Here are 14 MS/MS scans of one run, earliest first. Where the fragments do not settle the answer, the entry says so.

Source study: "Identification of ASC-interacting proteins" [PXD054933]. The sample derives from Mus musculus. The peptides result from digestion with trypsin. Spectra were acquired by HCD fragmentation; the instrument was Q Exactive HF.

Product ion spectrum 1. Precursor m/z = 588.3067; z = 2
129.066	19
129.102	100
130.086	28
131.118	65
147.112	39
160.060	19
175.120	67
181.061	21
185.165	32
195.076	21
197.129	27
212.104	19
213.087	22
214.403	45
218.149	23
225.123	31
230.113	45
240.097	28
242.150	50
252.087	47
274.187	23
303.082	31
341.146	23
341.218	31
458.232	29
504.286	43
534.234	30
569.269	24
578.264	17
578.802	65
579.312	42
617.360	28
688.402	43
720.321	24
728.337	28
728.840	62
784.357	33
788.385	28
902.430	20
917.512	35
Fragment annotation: 147.112 [y1 +K]; 218.149 [y2 +A]; 504.286 [y5 +SAQ]; 617.360 [y6 +L]; 688.402 [y7 +A]; 917.512 [y9 +TQ]; 129.102 [y1-H2O]; 130.086 [y1-NH3]; 240.097 [b2-H2O]; 341.146 [b3-H2O]; 230.113 [a2]; 578.802 [precursor-H2O++]
Leading candidate: QETQALSAQAK selected as M+1
ID confidence: 99%

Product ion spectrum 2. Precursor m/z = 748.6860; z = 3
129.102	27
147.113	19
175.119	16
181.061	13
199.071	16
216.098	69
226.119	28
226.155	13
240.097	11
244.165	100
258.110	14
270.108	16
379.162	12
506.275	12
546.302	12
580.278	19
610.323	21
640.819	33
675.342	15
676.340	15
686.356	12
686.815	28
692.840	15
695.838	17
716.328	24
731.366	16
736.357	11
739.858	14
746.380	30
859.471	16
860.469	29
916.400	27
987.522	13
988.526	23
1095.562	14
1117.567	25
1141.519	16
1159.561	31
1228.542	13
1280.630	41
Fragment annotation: 147.113 [y1 +K]; 244.165 [y2 +P]; 610.323 [y6]; 1159.561 [y11]; 580.278 [y11++]; 692.840 [y13++ +PQ]; 736.357 [y14++ +S]; 129.102 [y1-H2O]; 226.155 [y2-H2O]; 1095.562 [y11-CH4SO]; 270.108 [b3-H2O]; 240.097 [GAE-H2O internal]; 258.110 [GAE internal]
Leading candidate: ASEQGAEVSPQPM[Oxidation]APHPGPDPK selected as M+1
ID confidence: 80%

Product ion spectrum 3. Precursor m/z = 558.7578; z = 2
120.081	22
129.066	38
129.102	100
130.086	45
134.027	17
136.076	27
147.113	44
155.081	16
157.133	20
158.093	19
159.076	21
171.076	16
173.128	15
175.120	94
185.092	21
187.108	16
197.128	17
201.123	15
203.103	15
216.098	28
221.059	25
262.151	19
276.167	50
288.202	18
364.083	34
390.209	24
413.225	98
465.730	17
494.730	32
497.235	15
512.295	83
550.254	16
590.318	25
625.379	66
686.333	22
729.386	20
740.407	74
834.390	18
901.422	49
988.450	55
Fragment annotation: 175.120 [y1 +R]; 276.167 [y2 +T]; 413.225 [y3 +H]; 512.295 [y4 +V]; 625.379 [y5 +L]; 740.407 [y6 +D]; 901.422 [y7 +C[+58.0055]]; 988.450 [y8 +S]; 494.730 [y8++]; 129.066 [b2 +GA]; 216.098 [b3 +S]; 158.093 [y1-NH3]; 159.076 [AS internal]; 364.083 [SC[+58.0055]D internal]
Leading candidate: GASC[+58.0055]DLVHTR
ID confidence: 90%

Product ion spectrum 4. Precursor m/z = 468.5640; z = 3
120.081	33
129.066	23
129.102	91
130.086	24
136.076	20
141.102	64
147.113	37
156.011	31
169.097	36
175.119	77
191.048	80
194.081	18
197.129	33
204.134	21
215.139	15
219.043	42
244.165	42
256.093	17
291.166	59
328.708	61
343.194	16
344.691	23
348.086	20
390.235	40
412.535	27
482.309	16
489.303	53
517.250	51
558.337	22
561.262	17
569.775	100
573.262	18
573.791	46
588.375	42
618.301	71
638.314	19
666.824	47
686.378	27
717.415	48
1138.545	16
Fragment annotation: 175.119 [y1 +R]; 558.337 [y5]; 1138.545 [y10]; 569.775 [y10++]; 618.301 [y11++ +P]; 412.535 [y11+++]; 169.097 [b2 +PA]; 561.262 [y10-NH3++]; 141.102 [a2]
Leading candidate: PAPPGC[+58.0055]HQNGVIR
ID confidence: 55%

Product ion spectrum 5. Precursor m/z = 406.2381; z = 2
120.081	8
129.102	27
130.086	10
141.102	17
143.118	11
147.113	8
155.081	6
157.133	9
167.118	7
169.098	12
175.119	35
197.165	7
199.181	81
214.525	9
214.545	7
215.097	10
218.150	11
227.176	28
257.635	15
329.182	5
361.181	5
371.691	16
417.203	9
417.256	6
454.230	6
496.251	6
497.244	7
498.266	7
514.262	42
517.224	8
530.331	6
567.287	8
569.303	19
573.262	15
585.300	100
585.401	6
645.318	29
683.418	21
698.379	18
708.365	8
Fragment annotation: 175.119 [y1 +R]; 514.262 [y4 +PP[Oxidation]E]; 257.635 [y4++]; 585.300 [y5 +A]; 698.379 [y6 +I]; 227.176 [b2 +II]; 496.251 [y4-H2O]; 567.287 [y5-H2O]; 199.181 [a2]; 141.102 [AP-CO internal]; 169.098 [AP internal]
Leading candidate: IIAPP[Oxidation]ER
ID confidence: 60%
Other contenders: IIAP[Oxidation]PER (10%)

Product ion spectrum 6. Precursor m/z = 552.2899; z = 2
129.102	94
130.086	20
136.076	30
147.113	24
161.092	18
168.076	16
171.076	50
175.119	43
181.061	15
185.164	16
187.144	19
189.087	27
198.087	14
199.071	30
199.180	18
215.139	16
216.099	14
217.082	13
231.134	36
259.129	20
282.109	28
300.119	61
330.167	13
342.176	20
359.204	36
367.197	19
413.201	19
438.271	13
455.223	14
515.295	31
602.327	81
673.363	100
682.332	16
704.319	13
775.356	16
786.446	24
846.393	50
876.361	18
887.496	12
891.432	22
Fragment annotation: 175.119 [y1 +R]; 359.204 [y3 +PS]; 515.295 [y5 +GV]; 602.327 [y6 +S]; 673.363 [y7 +A]; 786.446 [y8 +L]; 887.496 [y9 +T]; 217.082 [b2 +[Formyl]-TS]; 342.176 [y3-NH3]; 199.071 [b2-H2O]; 300.119 [b3-H2O]; 413.201 [b4-H2O]; 189.087 [a2]; 187.144 [TL-CO internal]; 198.087 [ASG-H2O internal]; 215.139 [TL internal]; 216.099 [ASG internal]
Leading candidate: [Formyl]-TSTLASGVPSR
ID confidence: 60%
Other contenders: TS[Formyl]TLASGVPSR (15%); T[Formyl]STLASGVPSR (15%)

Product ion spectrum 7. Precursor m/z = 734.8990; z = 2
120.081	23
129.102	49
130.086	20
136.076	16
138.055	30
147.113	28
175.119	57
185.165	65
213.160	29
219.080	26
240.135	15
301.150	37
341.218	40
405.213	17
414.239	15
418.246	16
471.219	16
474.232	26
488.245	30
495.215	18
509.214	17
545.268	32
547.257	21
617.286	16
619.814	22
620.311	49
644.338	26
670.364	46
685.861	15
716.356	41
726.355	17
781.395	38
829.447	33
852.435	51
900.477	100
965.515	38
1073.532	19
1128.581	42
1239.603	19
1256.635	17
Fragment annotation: 147.113 [y1 +K]; 474.232 [y4 +SSH[Oxidation]]; 545.268 [y5 +A]; 644.338 [y6 +V]; 781.395 [y7 +H]; 852.435 [y8 +A]; 965.515 [y9 +L]; 1128.581 [y10 +Y]; 1256.635 [y11 +Q]; 213.160 [b2 +VI]; 341.218 [b3 +Q]; 129.102 [y1-H2O]; 130.086 [y1-NH3]; 1239.603 [y11-NH3]; 619.814 [y11-H2O++]; 620.311 [y11-NH3++]; 185.165 [a2]; 405.213 [IQY internal]; 136.076 [imm Y]
Leading candidate: VIQYLAHVASSH[Oxidation]K
ID confidence: 70%

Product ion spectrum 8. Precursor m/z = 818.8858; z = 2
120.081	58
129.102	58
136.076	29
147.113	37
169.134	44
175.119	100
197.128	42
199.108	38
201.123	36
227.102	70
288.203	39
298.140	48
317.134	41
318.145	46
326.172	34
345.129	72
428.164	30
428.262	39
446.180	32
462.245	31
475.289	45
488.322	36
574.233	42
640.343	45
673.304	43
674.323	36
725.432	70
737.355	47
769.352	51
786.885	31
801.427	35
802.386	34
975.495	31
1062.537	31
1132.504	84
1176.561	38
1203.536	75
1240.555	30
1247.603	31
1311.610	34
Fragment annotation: 175.119 [y1 +R]; 288.203 [y2 +I]; 488.322 [y4 +TV]; 1240.555 [y10]; 1311.610 [y11 +A]; 769.352 [y13++ +PE]; 197.128 [b2 +VP]; 326.172 [b3 +E]; 975.495 [y8-CH4SO]; 1176.561 [y10-CH4SO]; 1247.603 [y11-CH4SO]; 737.355 [y13-CH4SO++]; 169.134 [a2]; 786.885 [precursor-CH4SO++]; 298.140 [PEA internal]
Leading candidate: VPEANSSW[Oxidation]M[Oxidation]DTVIR
ID confidence: 70%

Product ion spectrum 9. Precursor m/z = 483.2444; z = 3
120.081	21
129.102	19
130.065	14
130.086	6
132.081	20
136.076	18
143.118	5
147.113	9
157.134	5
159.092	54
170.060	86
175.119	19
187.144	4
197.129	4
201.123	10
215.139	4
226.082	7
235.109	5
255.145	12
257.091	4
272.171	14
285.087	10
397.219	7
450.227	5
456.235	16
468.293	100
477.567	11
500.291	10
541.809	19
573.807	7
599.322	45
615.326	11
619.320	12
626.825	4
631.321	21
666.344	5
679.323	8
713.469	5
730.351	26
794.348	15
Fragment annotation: 175.119 [y1 +R]; 272.171 [y2 +P]; 468.293 [y4 +PV]; 500.291 [y8++]; 573.807 [y9++ +M[Oxidation]]; 631.321 [y10++ +D]; 255.145 [y2-NH3]; 541.809 [y9-CH4SO++]; 599.322 [y10-CH4SO++]; 477.567 [precursor-NH3+++]; 120.081 [imm F]; 159.092 [imm W]
Leading candidate: WDM[Oxidation]FLRDPVPR
ID confidence: 99%

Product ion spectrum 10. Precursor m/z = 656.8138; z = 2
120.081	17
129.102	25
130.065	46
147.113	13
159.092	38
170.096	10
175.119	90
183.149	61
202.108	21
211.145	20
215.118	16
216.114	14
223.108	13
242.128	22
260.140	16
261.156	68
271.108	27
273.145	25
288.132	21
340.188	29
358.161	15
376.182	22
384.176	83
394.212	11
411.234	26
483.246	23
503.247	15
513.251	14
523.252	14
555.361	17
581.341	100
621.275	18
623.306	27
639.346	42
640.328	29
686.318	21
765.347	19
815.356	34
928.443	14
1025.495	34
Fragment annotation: 147.113 [y1 +K]; 261.156 [y2 +N]; 376.182 [y3 +N[Deamidated]]; 523.252 [y4 +F]; 686.318 [y5 +Y]; 815.356 [y6 +E]; 928.443 [y7 +I]; 1025.495 [y8 +P]; 513.251 [y8++]; 288.132 [b2 +WT]; 129.102 [y1-H2O]; 260.140 [a2]; 340.188 [PIE internal]; 503.247 [PIEY internal]; 765.347 [PIEYFN[Deamidated] internal]; 120.081 [imm F]; 159.092 [imm W]
Leading candidate: WTPIEYFN[Deamidated]NK
ID confidence: 95%

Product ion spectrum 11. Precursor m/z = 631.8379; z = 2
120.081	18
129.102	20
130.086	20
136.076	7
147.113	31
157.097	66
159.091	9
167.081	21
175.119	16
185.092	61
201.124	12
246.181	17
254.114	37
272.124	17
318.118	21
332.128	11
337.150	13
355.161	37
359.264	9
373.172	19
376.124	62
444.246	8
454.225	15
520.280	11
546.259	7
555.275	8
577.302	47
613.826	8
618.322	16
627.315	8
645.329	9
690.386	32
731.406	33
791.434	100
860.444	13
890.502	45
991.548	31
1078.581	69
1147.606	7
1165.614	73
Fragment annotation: 147.113 [y1 +K]; 246.181 [y2 +V]; 359.264 [y3 +L]; 520.280 [y4 +C[+58.0055]]; 577.302 [y5 +G]; 690.386 [y6 +L]; 791.434 [y7 +T]; 890.502 [y8 +V]; 991.548 [y9 +T]; 1078.581 [y10 +S]; 1165.614 [y11 +S]; 185.092 [b2 +PS]; 272.124 [b3 +S]; 373.172 [b4 +T]; 129.102 [y1-H2O]; 130.086 [y1-NH3]; 1147.606 [y11-H2O]; 167.081 [b2-H2O]; 254.114 [b3-H2O]; 355.161 [b4-H2O]; 454.225 [b5-H2O]; 555.275 [b6-H2O]; 157.097 [a2]; 201.124 [TV internal]; 332.128 [LGC[+58.0055] internal]
Leading candidate: PSSTVTLGC[+58.0055]LVK
ID confidence: 90%

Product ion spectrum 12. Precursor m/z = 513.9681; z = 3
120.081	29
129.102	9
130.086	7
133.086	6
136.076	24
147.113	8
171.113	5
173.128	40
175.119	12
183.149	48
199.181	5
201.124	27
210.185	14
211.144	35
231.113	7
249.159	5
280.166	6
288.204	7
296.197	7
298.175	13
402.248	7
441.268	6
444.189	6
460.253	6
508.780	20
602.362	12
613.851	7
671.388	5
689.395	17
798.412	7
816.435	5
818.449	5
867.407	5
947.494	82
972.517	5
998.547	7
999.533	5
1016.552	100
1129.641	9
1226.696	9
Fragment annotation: 175.119 [y1 +R]; 288.204 [y2 +L]; 402.248 [y3 +N]; 602.362 [y5 +SL]; 689.395 [y6 +S]; 460.253 [y8++ +T[Dehydrated]F]; 1016.552 [y9 +P]; 508.780 [y9++]; 1129.641 [y10 +L]; 1226.696 [y11 +P]; 613.851 [y11++]; 201.124 [b2 +IS]; 671.388 [y6-H2O]; 818.449 [y7-H2O]; 998.547 [y9-H2O]; 999.533 [y9-NH3]; 296.197 [b3-H2O]; 173.128 [a2]; 183.149 [LP-CO internal]; 211.144 [LP internal]; 231.113 [T[Dehydrated]F internal]; 280.166 [SLP-H2O internal]; 298.175 [SLP internal]; 120.081 [imm F]
Leading candidate: ISLPLPT[Dehydrated]FSSLNLR
ID confidence: 65%
Other contenders: ISLPLPTFS[Dehydrated]SLNLR (10%)

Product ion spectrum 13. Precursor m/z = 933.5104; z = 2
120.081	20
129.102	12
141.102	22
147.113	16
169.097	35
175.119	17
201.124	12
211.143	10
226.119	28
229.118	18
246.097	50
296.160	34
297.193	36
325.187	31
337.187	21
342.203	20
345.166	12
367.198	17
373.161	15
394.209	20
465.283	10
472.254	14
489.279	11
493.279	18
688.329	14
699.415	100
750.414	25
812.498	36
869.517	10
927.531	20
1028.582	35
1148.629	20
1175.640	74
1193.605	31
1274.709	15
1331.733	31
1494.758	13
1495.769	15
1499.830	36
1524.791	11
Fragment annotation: 175.119 [y1 +R]; 489.279 [y4 +SNI]; 699.415 [y6 +PI]; 812.498 [y7 +I]; 927.531 [y8 +D]; 1028.582 [y9 +T]; 1175.640 [y10 +F]; 1274.709 [y11 +V]; 1331.733 [y12 +G]; 1499.830 [y14 +PA]; 750.414 [y14++]; 296.160 [b3 +[Formyl]-VAP]; 367.198 [b4 +A]; 472.254 [y4-NH3]; 141.102 [AP-CO internal]; 169.097 [AP internal]; 201.124 [IS internal]; 211.143 [IP internal]; 226.119 [PAG internal]; 229.118 [DI internal]; 325.187 [PAGV internal]; 337.187 [APAP internal]; 394.209 [PAPAG internal]; 493.279 [PAPAGV internal]; 120.081 [imm F]
Leading candidate: [Formyl]-VAPAPAGVFTDIPISNIR
ID confidence: 85%

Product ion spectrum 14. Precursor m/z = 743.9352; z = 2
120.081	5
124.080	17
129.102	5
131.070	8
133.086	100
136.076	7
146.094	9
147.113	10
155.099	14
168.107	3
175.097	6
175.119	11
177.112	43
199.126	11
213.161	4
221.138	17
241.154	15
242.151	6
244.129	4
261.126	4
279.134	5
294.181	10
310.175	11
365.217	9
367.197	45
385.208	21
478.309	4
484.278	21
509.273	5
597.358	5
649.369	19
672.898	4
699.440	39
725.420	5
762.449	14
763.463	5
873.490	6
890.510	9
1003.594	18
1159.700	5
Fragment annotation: 147.113 [y1 +K]; 294.181 [y2 +F]; 365.217 [y3 +A]; 649.369 [y6 +GNI]; 762.449 [y7 +L]; 890.510 [y8 +Q]; 1003.594 [y9 +L]; 241.154 [b2 +[Formyl]-VI]; 385.208 [b4 +SG]; 484.278 [b5 +V]; 597.358 [b6 +L]; 725.420 [b7 +Q]; 129.102 [y1-H2O]; 873.490 [y8-NH3]; 310.175 [b3-H2O]; 367.197 [b4-H2O]; 213.161 [a2]; 242.151 [LQ internal]; 244.129 [SGV internal]; 120.081 [imm F]
Leading candidate: [Formyl]-VISGVLQLGNIAFK
ID confidence: 90%